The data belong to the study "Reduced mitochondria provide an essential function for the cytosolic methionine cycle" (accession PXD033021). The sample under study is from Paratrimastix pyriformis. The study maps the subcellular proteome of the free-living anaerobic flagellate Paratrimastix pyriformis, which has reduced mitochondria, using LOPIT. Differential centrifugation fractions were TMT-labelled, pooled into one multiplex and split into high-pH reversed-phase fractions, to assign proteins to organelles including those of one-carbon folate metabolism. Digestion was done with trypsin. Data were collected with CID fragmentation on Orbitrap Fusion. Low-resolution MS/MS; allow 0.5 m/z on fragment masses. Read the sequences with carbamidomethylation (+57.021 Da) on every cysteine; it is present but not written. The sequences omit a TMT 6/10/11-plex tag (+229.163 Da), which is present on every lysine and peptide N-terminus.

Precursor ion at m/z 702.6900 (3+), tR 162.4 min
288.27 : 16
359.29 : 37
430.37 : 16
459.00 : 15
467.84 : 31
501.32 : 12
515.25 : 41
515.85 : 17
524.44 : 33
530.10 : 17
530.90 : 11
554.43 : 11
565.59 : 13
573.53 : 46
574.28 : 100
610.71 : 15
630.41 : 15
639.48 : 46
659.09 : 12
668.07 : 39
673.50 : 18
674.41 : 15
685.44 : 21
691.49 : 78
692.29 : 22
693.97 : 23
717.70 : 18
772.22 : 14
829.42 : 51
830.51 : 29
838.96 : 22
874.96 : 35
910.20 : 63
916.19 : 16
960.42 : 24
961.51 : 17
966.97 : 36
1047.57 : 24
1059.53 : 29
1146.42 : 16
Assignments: 288.27 y2, 359.29 y3, 430.37 y4, 673.50 y6, 772.22 y7, 829.42 y8, 960.42 y9, 1059.53 y10, 530.10 y10++, 467.84 b6++, 1047.57 b7, 524.44 b7++, 1146.42 b8, 574.28 b8++, 639.48 b9++, 668.07 b10++, 717.70 b11++, 838.96 b13++, 910.20 b15++, 966.97 b16++, 685.44 y13-H2O++, 630.41 b9-H2O++, 659.09 b10-H2O++, 830.51 y8 iso1, 961.51 y9 iso1
Best match: DVCDNTIVMGVNEAALR (99%)
PTMs: only the fixed ones | Chemical formula: C84[13C]4H149N24[15N]O30S2 | Theoretical neutral mass: 2105.0448 Da | Precursor error: +1.6 ppm | Intensity explained: 67% | Bonds covered: 10 of 16 | Protein: Glyceraldehyde-3-phosphate dehydrogenase (GAPDH3, A0SNX1) | Location: 140-156 | Taxon: Paratrimastix pyriformis | Observed mass: 2105.048 Da | Stretches of unproven order: D1-T6, N12-E13